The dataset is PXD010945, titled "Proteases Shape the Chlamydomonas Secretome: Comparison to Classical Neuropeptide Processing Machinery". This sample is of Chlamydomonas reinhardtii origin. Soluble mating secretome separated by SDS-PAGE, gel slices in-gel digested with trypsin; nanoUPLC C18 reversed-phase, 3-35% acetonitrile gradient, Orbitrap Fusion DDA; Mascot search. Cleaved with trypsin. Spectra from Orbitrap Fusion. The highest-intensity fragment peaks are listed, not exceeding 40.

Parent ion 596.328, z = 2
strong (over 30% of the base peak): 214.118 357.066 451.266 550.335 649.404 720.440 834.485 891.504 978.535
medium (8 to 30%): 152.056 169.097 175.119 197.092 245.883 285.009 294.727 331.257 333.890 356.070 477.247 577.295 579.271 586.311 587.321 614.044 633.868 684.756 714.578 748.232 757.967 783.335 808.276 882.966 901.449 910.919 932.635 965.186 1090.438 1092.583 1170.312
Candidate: VNSGNAVVYLR
Conf.: 99%
Close rivals: none in contention
Formula: C52H86N16O16; Calculated monoisotopic mass: 1190.6408 Da; Bond coverage: 9 of 10; Residues the ladder does not order: Y9-L10
Ions assigned: y1 (175.12), y3 (451.27), y4 (550.34), y5 (649.40), y6 (720.44), y7 (834.49), y8 (891.50), y9 (978.54), y10 (1092.58), b2 (214.12), b2-17 (197.09), p-18^2 (587.32)